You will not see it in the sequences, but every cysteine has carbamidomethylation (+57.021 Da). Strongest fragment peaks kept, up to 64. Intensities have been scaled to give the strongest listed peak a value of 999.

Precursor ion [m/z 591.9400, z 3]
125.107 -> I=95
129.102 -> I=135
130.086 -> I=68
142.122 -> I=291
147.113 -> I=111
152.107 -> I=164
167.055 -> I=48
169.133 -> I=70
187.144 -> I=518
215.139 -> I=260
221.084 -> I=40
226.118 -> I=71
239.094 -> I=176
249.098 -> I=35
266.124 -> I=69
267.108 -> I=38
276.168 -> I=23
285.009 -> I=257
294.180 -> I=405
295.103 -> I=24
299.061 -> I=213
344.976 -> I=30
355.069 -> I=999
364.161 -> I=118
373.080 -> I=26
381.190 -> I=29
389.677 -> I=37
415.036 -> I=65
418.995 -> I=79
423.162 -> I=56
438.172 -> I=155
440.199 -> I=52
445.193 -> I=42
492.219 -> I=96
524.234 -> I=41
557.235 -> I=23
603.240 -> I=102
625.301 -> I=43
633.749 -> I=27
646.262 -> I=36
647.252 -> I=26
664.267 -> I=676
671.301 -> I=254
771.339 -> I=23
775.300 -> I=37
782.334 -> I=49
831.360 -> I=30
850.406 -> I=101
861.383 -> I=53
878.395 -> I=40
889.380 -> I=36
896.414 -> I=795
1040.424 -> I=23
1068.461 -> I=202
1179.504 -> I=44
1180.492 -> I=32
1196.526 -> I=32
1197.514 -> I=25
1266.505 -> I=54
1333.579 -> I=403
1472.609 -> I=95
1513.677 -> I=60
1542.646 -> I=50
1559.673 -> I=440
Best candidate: LTPEHQGDPQFS[Formyl]DFK - 0.90
Modified residues: formylation on S12 | Molecular formula: C79H112N20O27 | Calculated monoisotopic mass: 1772.8006 Da | Precursor mass error: -1.4 ppm | Residues the ladder does not order: L1-T2, P3-E4, G7-D8, P9-Q10, S12-D13
Identified fragments:
125.107 -> I=95 (n/a)
129.102 -> I=135 (y1-H2O)
130.086 -> I=68 (y1-NH3)
142.122 -> I=291 (n/a)
147.113 -> I=111 (y1)
152.107 -> I=164 (n/a)
167.055 -> I=48 (n/a)
169.133 -> I=70 (n/a)
187.144 -> I=518 (a2)
215.139 -> I=260 (b2)
221.084 -> I=40 (n/a)
226.118 -> I=71 (internal PQ)
239.094 -> I=176 (n/a)
249.098 -> I=35 (internal EH-H2O)
266.124 -> I=69 (internal HQ)
267.108 -> I=38 (internal EH)
276.168 -> I=23 (y2-H2O)
285.009 -> I=257 (n/a)
294.180 -> I=405 (y2)
295.103 -> I=24 (n/a)
299.061 -> I=213 (n/a)
344.976 -> I=30 (n/a)
355.069 -> I=999 (n/a)
364.161 -> I=118 (internal PEH)
373.080 -> I=26 (n/a)
381.190 -> I=29 (n/a)
389.677 -> I=37 (n/a)
415.036 -> I=65 (n/a)
418.995 -> I=79 (n/a)
423.162 -> I=56 (n/a)
438.172 -> I=155 (internal HQGD)
440.199 -> I=52 (y7-NH3²⁺)
445.193 -> I=42 (n/a)
492.219 -> I=96 (internal PEHQ)
524.234 -> I=41 (y4)
557.235 -> I=23 (n/a)
603.240 -> I=102 (internal PQFS[Formyl]D)
625.301 -> I=43 (n/a)
633.749 -> I=27 (n/a)
646.262 -> I=36 (n/a)
647.252 -> I=26 (n/a)
664.267 -> I=676 (internal PEHQGD)
671.301 -> I=254 (y5)
771.339 -> I=23 (y13-H2O²⁺)
775.300 -> I=37 (n/a)
782.334 -> I=49 (y6-NH3)
831.360 -> I=30 (n/a)
850.406 -> I=101 (a8)
861.383 -> I=53 (n/a)
878.395 -> I=40 (b8)
889.380 -> I=36 (n/a)
896.414 -> I=795 (y7)
1040.424 -> I=23 (n/a)
1068.461 -> I=202 (y9)
1179.504 -> I=44 (n/a)
1180.492 -> I=32 (n/a)
1196.526 -> I=32 (y10)
1197.514 -> I=25 (n/a)
1266.505 -> I=54 (n/a)
1333.579 -> I=403 (y11)
1472.609 -> I=95 (n/a)
1513.677 -> I=60 (n/a)
1542.646 -> I=50 (y13-NH3)
1559.673 -> I=440 (y13)

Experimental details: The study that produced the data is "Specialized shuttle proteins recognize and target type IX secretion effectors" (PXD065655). The sample was prepared from Flavobacterium johnsoniae. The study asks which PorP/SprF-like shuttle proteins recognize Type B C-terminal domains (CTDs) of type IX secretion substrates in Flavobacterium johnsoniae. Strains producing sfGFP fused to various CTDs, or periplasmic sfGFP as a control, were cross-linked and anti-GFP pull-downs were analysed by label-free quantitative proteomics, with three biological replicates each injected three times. Sample conditions: strain: CJ1827 (streptomycin-resistant derivative of ATCC 17061); material: cell lysate; medium: Casitone Yeast Extract (CYE); extract: anti-GFP co-immunoprecipitation after DSSO cross-linking. Digestion protease: trypsin. Measurements were performed with Q Exactive Plus as the instrument. The peak lists were processed by MaxQuant, which moves fragments of known charge to their 1+ m/z.